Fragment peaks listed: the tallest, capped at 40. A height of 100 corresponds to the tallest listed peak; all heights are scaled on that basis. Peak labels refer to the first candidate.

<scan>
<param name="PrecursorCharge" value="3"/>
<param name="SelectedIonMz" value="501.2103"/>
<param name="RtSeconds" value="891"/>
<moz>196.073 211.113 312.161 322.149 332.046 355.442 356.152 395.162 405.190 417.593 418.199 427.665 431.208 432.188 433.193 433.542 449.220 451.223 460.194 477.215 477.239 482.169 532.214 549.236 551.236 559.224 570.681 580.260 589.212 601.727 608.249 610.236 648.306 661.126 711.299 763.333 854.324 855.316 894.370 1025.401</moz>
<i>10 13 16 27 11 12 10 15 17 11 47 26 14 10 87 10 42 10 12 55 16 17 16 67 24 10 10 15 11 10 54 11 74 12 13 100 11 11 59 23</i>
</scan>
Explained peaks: 418.199 -> y3 +QDR, 549.236 -> y4 +M, 648.306 -> y5 +V, 763.333 -> y6 +D, 894.370 -> y7 +M, 1025.401 -> y8 +M, 477.215 -> b4, 608.249 -> b5 +M, 854.324 -> b7 +MD, 427.665 -> b7^2, 532.214 -> y4-17, 322.149 -> b3-18, 460.194 -> b4-17, 312.161 -> a3, 449.220 -> a4, 580.260 -> a5
Proposed sequence: QQT[-18.0106]HMMDVMQDR
Confidence: 85%
Other candidates: something else (prob. 15%)
Modifications: dehydration on T3
Molecular formula: C59H96N20O20S3
Calculated monoisotopic mass: 1500.6272 Da
Matched intensity: 63%
Backbone bonds with an ion: 6 of 11
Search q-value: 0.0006
Neutral mass: 1500.609 Da

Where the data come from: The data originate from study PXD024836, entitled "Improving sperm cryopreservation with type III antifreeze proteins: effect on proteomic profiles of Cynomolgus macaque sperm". Experimental condition: organism: Macaca fascicularis; material: sperm. The digestion used trypsin. Run on timsTOF Pro.